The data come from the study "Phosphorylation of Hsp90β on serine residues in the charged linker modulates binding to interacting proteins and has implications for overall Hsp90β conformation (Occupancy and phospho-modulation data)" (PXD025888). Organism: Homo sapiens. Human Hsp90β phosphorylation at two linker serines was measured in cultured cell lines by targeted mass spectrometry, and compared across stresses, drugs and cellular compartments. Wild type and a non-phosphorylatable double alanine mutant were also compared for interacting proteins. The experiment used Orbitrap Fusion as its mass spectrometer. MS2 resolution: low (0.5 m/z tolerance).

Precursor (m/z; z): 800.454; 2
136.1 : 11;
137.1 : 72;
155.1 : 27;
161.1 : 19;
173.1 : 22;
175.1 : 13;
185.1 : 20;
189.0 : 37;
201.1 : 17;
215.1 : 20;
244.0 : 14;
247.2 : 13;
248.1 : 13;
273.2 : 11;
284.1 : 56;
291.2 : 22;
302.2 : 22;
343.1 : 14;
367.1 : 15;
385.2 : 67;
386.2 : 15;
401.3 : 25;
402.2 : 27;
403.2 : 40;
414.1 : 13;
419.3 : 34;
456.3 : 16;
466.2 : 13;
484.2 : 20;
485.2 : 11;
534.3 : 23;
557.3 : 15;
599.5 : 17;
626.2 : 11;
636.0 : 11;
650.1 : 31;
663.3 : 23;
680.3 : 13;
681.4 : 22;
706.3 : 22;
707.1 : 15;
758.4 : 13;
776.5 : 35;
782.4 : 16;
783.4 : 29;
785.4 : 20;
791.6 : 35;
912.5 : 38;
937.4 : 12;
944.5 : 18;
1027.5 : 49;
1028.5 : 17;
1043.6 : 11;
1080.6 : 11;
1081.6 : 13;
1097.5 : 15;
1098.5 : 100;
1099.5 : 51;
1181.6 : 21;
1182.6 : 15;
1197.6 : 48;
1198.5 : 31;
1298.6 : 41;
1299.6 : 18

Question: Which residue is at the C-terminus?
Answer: That is lysine (K).

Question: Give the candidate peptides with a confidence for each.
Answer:
* TSLTVADK[Label:13C(6)15N(2)]IEDQK[Label:13C(6)15N(2)]K[Label:13C(6)15N(2)] (near certain, 99%)

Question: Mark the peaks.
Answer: y1 (155.1), y2 (291.2), y3 (419.3), y4 (534.3), y5 (663.3), y6 (776.5), y7 (912.5), y8 (1027.5), y9 (1098.5), y10 (1197.6), y10++ (599.5), y11 (1298.6), y11++ (650.1), y12++ (706.3), b2 (189.0), b3 (302.2), b4 (403.2), b9 (937.4), b11 (1181.6), y1-H2O (137.1), y2-H2O (273.2), y3-H2O (401.3), y3-NH3 (402.2), y6-H2O (758.4), y9-H2O (1080.6), y9-NH3 (1081.6), b3-H2O (284.1), b4-H2O (385.2), b5-H2O (484.2), a2 (161.1), parent-H2O++ (791.6), b4-H2O M+1 (386.2), y8 M+1 (1028.5), y9 M+1 (1099.5), b11 M+1 (1182.6), y10 M+1 (1198.5), y11 M+1 (1299.6)

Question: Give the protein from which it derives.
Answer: Kinesin-like protein KIF11 (KIF11, P52732), residues 660 to 673.

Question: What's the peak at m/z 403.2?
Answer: m/z 403.2, ion b4, the first 4 residues (TSLT), charge 1+.

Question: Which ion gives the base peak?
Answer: m/z 1098.5 = y9; the last 9 residues (ADKIEDQKK), charge 1+.

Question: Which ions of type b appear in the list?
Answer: b2, b3, b4, b9 and b11.